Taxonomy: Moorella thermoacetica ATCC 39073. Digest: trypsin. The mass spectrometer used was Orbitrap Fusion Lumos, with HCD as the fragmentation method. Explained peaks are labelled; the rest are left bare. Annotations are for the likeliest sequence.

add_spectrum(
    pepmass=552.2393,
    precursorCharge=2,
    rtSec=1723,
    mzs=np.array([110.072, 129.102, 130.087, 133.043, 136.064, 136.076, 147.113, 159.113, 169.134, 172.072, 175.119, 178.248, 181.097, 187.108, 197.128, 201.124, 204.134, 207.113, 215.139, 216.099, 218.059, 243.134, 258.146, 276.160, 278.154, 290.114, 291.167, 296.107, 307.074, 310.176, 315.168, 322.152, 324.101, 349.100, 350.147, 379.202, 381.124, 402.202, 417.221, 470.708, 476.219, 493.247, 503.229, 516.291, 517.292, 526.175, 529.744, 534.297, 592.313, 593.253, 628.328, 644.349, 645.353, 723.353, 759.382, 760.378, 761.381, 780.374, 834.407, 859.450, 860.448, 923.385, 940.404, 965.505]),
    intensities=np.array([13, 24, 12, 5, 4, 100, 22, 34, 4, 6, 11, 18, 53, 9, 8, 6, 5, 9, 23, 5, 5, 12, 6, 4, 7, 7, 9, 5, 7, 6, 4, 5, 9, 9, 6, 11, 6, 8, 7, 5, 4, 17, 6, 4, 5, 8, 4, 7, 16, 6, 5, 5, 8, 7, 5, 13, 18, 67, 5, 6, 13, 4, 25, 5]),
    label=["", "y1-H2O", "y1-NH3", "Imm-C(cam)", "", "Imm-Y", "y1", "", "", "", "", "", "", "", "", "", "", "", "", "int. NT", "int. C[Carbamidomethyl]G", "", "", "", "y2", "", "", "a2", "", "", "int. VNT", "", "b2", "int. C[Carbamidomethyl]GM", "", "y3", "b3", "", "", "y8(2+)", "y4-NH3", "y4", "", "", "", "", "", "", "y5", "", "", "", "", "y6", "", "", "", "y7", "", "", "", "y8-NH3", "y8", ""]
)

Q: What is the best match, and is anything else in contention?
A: YC[Carbamidomethyl]GMVNTMK
Confidence: high, 99%

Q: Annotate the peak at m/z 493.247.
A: Ion y4 is the peak at m/z 493.247: the last 4 residues (NTMK), charge 1+.

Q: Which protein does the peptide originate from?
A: OsmC-like protein (Moth_1486, Q2RIE4), residues 117 to 125 (not unique: other genes encoding it, 3).